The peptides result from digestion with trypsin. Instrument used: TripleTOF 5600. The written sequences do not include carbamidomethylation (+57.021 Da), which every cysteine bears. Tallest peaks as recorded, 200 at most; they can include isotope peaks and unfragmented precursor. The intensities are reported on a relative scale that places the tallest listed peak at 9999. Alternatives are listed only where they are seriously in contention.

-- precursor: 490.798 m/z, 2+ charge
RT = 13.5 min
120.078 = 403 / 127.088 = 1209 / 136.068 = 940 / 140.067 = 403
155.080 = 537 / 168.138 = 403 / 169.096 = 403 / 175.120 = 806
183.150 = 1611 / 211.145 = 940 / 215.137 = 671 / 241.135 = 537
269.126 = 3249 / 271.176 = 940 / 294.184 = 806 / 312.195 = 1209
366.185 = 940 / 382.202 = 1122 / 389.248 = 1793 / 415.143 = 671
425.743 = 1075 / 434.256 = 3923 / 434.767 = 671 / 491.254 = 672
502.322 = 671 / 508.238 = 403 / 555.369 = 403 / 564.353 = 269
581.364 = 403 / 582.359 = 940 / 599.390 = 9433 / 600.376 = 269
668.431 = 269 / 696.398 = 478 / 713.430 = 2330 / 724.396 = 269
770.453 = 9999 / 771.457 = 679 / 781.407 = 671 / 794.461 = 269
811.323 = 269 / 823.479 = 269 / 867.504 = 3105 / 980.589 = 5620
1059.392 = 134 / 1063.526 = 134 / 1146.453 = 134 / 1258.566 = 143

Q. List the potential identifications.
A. LPGNPITIR, 0.99

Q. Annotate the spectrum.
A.
127.088	PG-CO internal
155.080	PG internal
175.120	y1+
183.150	a2+
211.145	b2+
215.137	IT internal
269.126	PGN internal
271.176	y2-NH3+
389.248	y3+
425.743	y8-NH3++
434.256	y8++
582.359	y5-NH3+
599.390	y5+
696.398	y6-NH3+
713.430	y6+
770.453	y7+
771.457	y7+ isotope
867.504	y8+
980.589	parent+

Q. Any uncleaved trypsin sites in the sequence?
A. Count: 0.

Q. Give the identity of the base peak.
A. It is y7+ at m/z 770.453: the last 7 residues (GNPITIR), charge 1+.

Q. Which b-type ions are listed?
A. b2.